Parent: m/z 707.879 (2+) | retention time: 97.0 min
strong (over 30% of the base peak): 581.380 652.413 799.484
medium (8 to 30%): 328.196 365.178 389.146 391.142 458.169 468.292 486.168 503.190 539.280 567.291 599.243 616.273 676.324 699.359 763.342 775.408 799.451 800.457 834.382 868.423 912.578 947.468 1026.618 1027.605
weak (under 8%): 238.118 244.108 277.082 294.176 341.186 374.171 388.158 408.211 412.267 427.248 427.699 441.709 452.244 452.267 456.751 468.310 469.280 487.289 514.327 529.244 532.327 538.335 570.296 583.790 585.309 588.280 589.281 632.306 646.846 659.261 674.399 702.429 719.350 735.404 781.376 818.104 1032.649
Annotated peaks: 468.292: y4; 581.380: y5; 652.413: y6; 799.484: y7; 912.578: y8; 1026.618: y9; 389.146: b3; 503.190: b4; 616.273: b5; 763.342: b6; 834.382: b7; 947.468: b8; 585.309: y10-NH3(2+); 486.168: b4-NH3; 599.243: b5-NH3; 588.280: a5; 699.359: p-NH3(2+)
Top candidate: DLC[+57.0215]NIFALPVPR
Posterior probability: 99%
Modified residues: carbamidomethylation on C3; Formula: C64H103N17O17S; Calculated monoisotopic mass: 1413.7439 Da; Matched intensity: 50%; Bond coverage: 6 of 11; Protein: Nuclear elongation and deformation protein 1 (ned1, Q9UUJ6); Residues: 487-498; Species: Schizosaccharomyces pombe; Observed mass: 1413.743 Da

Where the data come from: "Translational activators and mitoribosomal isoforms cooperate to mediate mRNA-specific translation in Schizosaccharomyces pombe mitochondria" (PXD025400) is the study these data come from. Sample organism: Schizosaccharomyces pombe 927. Conditions of this sample: material: mitochondria; extract: anti-cMyc immunoprecipitate. Protease used: trypsin. Instrument: timsTOF Pro.